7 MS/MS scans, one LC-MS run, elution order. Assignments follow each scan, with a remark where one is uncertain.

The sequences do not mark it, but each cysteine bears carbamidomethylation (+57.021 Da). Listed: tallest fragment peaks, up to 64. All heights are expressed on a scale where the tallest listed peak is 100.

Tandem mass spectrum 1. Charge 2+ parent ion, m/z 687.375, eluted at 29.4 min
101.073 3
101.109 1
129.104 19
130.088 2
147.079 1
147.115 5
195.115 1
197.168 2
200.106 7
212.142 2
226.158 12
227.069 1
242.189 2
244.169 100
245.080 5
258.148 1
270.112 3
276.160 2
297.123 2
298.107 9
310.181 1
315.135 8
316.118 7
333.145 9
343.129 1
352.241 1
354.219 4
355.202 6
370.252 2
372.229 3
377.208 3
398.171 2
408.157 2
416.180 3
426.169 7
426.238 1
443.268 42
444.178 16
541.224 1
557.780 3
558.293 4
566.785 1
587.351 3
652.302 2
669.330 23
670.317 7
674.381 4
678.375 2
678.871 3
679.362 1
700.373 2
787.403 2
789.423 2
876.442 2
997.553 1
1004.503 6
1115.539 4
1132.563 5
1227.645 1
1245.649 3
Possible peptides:
* KIQGASDSPLTEK (0.90)
Annotated peaks:
101.073 3 Q immonium
101.109 1 a1
129.104 19 y1-H2O
130.088 2 y1-NH3
147.079 1 ?
147.115 5 y1
195.115 1 ?
197.168 2 ?
200.106 7 ?
212.142 2 ?
226.158 12 ?
227.069 1 ?
242.189 2 b2
244.169 100 ?
245.080 5 ?
258.148 1 y2-H2O
270.112 3 ?
276.160 2 y2
297.123 2 ?
298.107 9 ?
310.181 1 ?
315.135 8 ?
316.118 7 ?
333.145 9 ?
343.129 1 ?
352.241 1 b3-H2O
354.219 4 ?
355.202 6 ?
370.252 2 b3
372.229 3 ?
377.208 3 y3
398.171 2 ?
408.157 2 ?
416.180 3 ?
426.169 7 ?
426.238 1 ?
443.268 42 ?
444.178 16 ?
541.224 1 ?
557.780 3 y11-H2O 2+
558.293 4 ?
566.785 1 y11 2+
587.351 3 y5
652.302 2 ?
669.330 23 ?
670.317 7 ?
674.381 4 y6
678.375 2 precursor-H2O 2+
678.871 3 precursor-H2O 2+ isotope
679.362 1 ?
700.373 2 b7
787.403 2 b8
789.423 2 ?
876.442 2 y8
997.553 1 b10
1004.503 6 y10
1115.539 4 y11-NH3
1132.563 5 y11
1227.645 1 b12
1245.649 3 y12

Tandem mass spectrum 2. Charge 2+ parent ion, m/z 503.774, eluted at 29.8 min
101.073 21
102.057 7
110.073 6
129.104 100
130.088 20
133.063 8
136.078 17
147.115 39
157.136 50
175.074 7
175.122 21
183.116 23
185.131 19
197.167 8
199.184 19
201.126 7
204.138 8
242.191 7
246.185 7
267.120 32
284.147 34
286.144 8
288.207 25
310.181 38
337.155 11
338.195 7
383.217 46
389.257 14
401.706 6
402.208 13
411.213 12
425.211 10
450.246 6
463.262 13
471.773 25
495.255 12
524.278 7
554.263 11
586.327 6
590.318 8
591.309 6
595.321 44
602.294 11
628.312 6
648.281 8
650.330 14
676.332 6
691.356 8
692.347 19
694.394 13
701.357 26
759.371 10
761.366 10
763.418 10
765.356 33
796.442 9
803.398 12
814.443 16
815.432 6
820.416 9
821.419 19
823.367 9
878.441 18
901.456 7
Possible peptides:
* KLDAEGM[+15.9949]VK (0.90)
Protein's organism: Carnobacterium divergens
Annotated peaks:
101.073 21 ?
102.057 7 E immonium
110.073 6 ?
129.104 100 y1-H2O
130.088 20 y1-NH3
133.063 8 ?
136.078 17 ?
147.115 39 y1
157.136 50 ?
175.074 7 ?
175.122 21 ?
183.116 23 ?
185.131 19 ?
197.167 8 ?
199.184 19 ?
201.126 7 ?
204.138 8 ?
242.191 7 b2
246.185 7 y2
267.120 32 ?
284.147 34 ?
286.144 8 ?
288.207 25 ?
310.181 38 ?
337.155 11 ?
338.195 7 ?
383.217 46 ?
389.257 14 ?
401.706 6 ?
402.208 13 ?
411.213 12 ?
425.211 10 ?
450.246 6 y4
463.262 13 ?
471.773 25 precursor-CH4SO 2+
495.255 12 precursor-NH3 2+
524.278 7 ?
554.263 11 ?
586.327 6 y6-CH4SO
590.318 8 ?
591.309 6 ?
595.321 44 ?
602.294 11 ?
628.312 6 ?
648.281 8 ?
650.330 14 y6
676.332 6 ?
691.356 8 ?
692.347 19 ?
694.394 13 ?
701.357 26 y7-CH4SO
759.371 10 ?
761.366 10 b7
763.418 10 ?
765.356 33 y7
796.442 9 ?
803.398 12 ?
814.443 16 y8-CH4SO
815.432 6 ?
820.416 9 ?
821.419 19 ?
823.367 9 ?
878.441 18 y8
901.456 7 ?

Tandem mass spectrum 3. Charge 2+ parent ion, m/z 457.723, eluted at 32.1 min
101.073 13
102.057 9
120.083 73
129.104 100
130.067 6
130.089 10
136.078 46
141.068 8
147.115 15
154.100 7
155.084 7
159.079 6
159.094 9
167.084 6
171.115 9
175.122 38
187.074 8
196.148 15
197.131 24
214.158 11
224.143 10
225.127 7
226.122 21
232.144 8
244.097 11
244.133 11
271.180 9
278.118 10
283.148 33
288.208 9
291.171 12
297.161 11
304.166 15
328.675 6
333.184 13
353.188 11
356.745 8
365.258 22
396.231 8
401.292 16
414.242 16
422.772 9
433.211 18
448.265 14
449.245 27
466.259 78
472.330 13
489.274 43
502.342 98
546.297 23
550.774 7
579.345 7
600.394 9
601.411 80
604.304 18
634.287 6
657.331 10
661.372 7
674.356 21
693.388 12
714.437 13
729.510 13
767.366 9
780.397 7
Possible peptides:
* FYDPTSGK (0.99)
Protein's organism: Carnobacterium divergens
Annotated peaks:
101.073 13 ?
102.057 9 ?
120.083 73 F immonium
129.104 100 y1-H2O
130.067 6 ?
130.089 10 y1-NH3
136.078 46 Y immonium
141.068 8 ?
147.115 15 y1
154.100 7 ?
155.084 7 ?
159.079 6 ?
159.094 9 ?
167.084 6 ?
171.115 9 ?
175.122 38 ?
187.074 8 ?
196.148 15 ?
197.131 24 ?
214.158 11 ?
224.143 10 ?
225.127 7 ?
226.122 21 ?
232.144 8 ?
244.097 11 ?
244.133 11 ?
271.180 9 ?
278.118 10 ?
283.148 33 a2
288.208 9 ?
291.171 12 y3
297.161 11 ?
304.166 15 ?
328.675 6 ?
333.184 13 ?
353.188 11 ?
356.745 8 ?
365.258 22 ?
396.231 8 ?
401.292 16 ?
414.242 16 ?
422.772 9 ?
433.211 18 ?
448.265 14 ?
449.245 27 ?
466.259 78 ?
472.330 13 ?
489.274 43 y5
502.342 98 ?
546.297 23 ?
550.774 7 ?
579.345 7 ?
600.394 9 ?
601.411 80 ?
604.304 18 y6
634.287 6 ?
657.331 10 ?
661.372 7 ?
674.356 21 ?
693.388 12 ?
714.437 13 ?
729.510 13 ?
767.366 9 y7
780.397 7 ?
Probable second peptide in the scan: QANGAALIR, charge 2, m/z 457.27; its peaks: 175.122 [y1], 288.208 [y2], 401.292 [y3], 472.330 [y4], 600.394 [y6], 714.437 [y7]

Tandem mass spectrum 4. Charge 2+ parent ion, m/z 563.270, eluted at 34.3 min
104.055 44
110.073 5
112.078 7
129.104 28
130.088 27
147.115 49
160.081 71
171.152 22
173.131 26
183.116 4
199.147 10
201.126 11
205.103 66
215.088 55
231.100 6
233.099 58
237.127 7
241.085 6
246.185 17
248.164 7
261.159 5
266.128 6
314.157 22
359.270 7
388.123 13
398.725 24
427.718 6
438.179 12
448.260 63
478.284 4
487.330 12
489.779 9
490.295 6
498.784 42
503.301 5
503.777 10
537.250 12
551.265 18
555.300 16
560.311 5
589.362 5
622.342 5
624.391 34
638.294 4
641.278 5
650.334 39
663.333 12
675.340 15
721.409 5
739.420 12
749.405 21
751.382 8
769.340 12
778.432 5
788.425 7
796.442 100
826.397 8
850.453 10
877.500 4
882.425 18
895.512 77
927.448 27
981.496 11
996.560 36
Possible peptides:
* EEM[+15.9949]MVIETK (0.75)
* EEMM[+15.9949]VIETK (0.15)
The fragments leave the site open.
Annotated peaks (first sequence):
104.055 44 M immonium
110.073 5 ?
112.078 7 ?
129.104 28 ?
130.088 27 y1-NH3
147.115 49 y1
160.081 71 ?
171.152 22 ?
173.131 26 ?
183.116 4 ?
199.147 10 ?
201.126 11 ?
205.103 66 ?
215.088 55 ?
231.100 6 a2
233.099 58 ?
237.127 7 ?
241.085 6 b2-H2O
246.185 17 ?
248.164 7 y2
261.159 5 ?
266.128 6 ?
314.157 22 ?
359.270 7 ?
388.123 13 b3-H2O
398.725 24 ?
427.718 6 ?
438.179 12 ?
448.260 63 ?
478.284 4 ?
487.330 12 ?
489.779 9 ?
490.295 6 y4
498.784 42 ?
503.301 5 ?
503.777 10 ?
537.250 12 ?
551.265 18 ?
555.300 16 ?
560.311 5 ?
589.362 5 y5
622.342 5 ?
624.391 34 ?
638.294 4 ?
641.278 5 ?
650.334 39 ?
663.333 12 ?
675.340 15 ?
721.409 5 ?
739.420 12 ?
749.405 21 ?
751.382 8 ?
769.340 12 ?
778.432 5 ?
788.425 7 ?
796.442 100 ?
826.397 8 ?
850.453 10 ?
877.500 4 ?
882.425 18 ?
895.512 77 ?
927.448 27 ?
981.496 11 ?
996.560 36 ?

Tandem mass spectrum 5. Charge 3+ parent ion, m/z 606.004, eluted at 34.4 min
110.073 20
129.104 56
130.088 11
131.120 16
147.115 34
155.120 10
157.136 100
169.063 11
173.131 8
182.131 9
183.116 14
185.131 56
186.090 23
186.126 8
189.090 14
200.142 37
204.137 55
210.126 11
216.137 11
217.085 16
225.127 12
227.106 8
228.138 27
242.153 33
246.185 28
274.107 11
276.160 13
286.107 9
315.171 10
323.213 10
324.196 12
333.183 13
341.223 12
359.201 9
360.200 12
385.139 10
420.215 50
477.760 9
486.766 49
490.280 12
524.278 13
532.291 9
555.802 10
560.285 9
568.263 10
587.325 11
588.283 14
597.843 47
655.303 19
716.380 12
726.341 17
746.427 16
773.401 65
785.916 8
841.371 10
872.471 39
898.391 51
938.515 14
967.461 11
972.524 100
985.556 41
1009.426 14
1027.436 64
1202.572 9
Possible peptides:
* DTSLKVPHGGGGIVHDVK (0.60)
Annotated peaks:
110.073 20 H immonium
129.104 56 y1-H2O
130.088 11 y1-NH3
131.120 16 ?
147.115 34 y1
155.120 10 ?
157.136 100 ?
169.063 11 ?
173.131 8 ?
182.131 9 ?
183.116 14 ?
185.131 56 ?
186.090 23 ?
186.126 8 ?
189.090 14 a2
200.142 37 ?
204.137 55 ?
210.126 11 ?
216.137 11 ?
217.085 16 b2
225.127 12 ?
227.106 8 ?
228.138 27 ?
242.153 33 ?
246.185 28 y2
274.107 11 ?
276.160 13 ?
286.107 9 b3-H2O
315.171 10 ?
323.213 10 ?
324.196 12 ?
333.183 13 ?
341.223 12 ?
359.201 9 ?
360.200 12 ?
385.139 10 ?
420.215 50 ?
477.760 9 ?
486.766 49 ?
490.280 12 ?
524.278 13 ?
532.291 9 ?
555.802 10 ?
560.285 9 ?
568.263 10 ?
587.325 11 ?
588.283 14 ?
597.843 47 ?
655.303 19 ?
716.380 12 ?
726.341 17 ?
746.427 16 ?
773.401 65 ?
785.916 8 b16 2+
841.371 10 ?
872.471 39 ?
898.391 51 ?
938.515 14 y10
967.461 11 ?
972.524 100 ?
985.556 41 ?
1009.426 14 ?
1027.436 64 ?
1202.572 9 ?
Probable second peptide in the scan: ALEGDASYEEK, charge 2, m/z 606.28; its peaks: 185.131 [b2], 276.160 [y2], 655.303 [y5], 726.341 [y6], 841.371 [y7], 898.391 [y8], 1027.436 [y9]

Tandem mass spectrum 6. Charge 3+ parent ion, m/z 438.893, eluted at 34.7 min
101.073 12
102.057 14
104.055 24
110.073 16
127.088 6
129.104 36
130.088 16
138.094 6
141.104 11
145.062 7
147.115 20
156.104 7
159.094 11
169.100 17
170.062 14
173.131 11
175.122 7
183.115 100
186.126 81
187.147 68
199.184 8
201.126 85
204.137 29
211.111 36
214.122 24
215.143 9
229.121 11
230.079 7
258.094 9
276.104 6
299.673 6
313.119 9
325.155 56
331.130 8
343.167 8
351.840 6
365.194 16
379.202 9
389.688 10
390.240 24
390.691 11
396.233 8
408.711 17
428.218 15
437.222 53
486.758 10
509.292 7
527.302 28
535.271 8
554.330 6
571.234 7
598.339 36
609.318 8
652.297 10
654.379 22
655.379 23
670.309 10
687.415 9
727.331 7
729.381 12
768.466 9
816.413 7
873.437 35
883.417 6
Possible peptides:
* EVNVGSMAHSVGK (0.99)
Annotated peaks:
101.073 12 ?
102.057 14 a1
104.055 24 M immonium
110.073 16 H immonium
127.088 6 ?
129.104 36 y1-H2O
130.088 16 y1-NH3
138.094 6 ?
141.104 11 ?
145.062 7 int. GS
147.115 20 y1
156.104 7 ?
159.094 11 ?
169.100 17 ?
170.062 14 ?
173.131 11 ?
175.122 7 ?
183.115 100 ?
186.126 81 y2-H2O
187.147 68 ?
199.184 8 ?
201.126 85 a2
204.137 29 y2
211.111 36 b2-H2O
214.122 24 int. VN
215.143 9 ?
229.121 11 b2
230.079 7 ?
258.094 9 int. GSM-H2O
276.104 6 int. GSM
299.673 6 y6 2+
313.119 9 ?
325.155 56 b3-H2O
331.130 8 ?
343.167 8 b3
351.840 6 ?
365.194 16 y7 2+
379.202 9 ?
389.688 10 ?
390.240 24 y4
390.691 11 ?
396.233 8 ?
408.711 17 y8 2+
428.218 15 y9-H2O 2+
437.222 53 y9 2+
486.758 10 y10 2+
509.292 7 y5-H2O
527.302 28 y5
535.271 8 y11-NH3 2+
554.330 6 ?
571.234 7 ?
598.339 36 y6
609.318 8 ?
652.297 10 ?
654.379 22 ?
655.379 23 ?
670.309 10 ?
687.415 9 ?
727.331 7 ?
729.381 12 y7
768.466 9 ?
816.413 7 y8
873.437 35 y9
883.417 6 ?

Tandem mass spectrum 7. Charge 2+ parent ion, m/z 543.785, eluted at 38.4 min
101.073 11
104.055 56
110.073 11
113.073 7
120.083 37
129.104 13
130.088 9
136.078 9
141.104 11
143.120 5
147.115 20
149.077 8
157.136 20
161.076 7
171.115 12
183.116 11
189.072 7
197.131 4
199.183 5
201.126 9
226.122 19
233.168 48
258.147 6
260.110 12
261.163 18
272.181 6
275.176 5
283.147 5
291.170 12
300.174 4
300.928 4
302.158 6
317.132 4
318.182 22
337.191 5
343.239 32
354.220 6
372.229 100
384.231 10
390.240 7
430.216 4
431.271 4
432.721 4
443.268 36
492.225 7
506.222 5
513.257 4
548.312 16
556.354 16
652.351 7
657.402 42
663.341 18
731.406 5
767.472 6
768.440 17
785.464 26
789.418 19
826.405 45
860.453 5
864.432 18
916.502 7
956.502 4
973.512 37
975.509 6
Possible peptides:
* IFYDGTVGSK (0.99)
Annotated peaks:
101.073 11 ?
104.055 56 ?
110.073 11 ?
113.073 7 ?
120.083 37 F immonium
129.104 13 y1-H2O
130.088 9 y1-NH3
136.078 9 Y immonium
141.104 11 ?
143.120 5 ?
147.115 20 y1
149.077 8 ?
157.136 20 ?
161.076 7 ?
171.115 12 ?
183.116 11 ?
189.072 7 ?
197.131 4 ?
199.183 5 ?
201.126 9 ?
226.122 19 ?
233.168 48 a2
258.147 6 int. GTV
260.110 12 ?
261.163 18 b2
272.181 6 ?
275.176 5 ?
283.147 5 ?
291.170 12 y3
300.174 4 ?
300.928 4 ?
302.158 6 ?
317.132 4 ?
318.182 22 ?
337.191 5 ?
343.239 32 ?
354.220 6 ?
372.229 100 y4-H2O
384.231 10 ?
390.240 7 y4
430.216 4 ?
431.271 4 ?
432.721 4 ?
443.268 36 ?
492.225 7 ?
506.222 5 ?
513.257 4 ?
548.312 16 y6
556.354 16 ?
652.351 7 ?
657.402 42 ?
663.341 18 y7
731.406 5 ?
767.472 6 ?
768.440 17 ?
785.464 26 ?
789.418 19 ?
826.405 45 y8
860.453 5 ?
864.432 18 ?
916.502 7 ?
956.502 4 ?
973.512 37 ?
975.509 6 ?

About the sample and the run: The sample: material: bacterial cells; medium: meat simulation medium; time: exponential growth phase. Protein digestion was performed with trypsin. For these measurements the instrument was Q Exactive HF-X and fragmentation was done by HCD.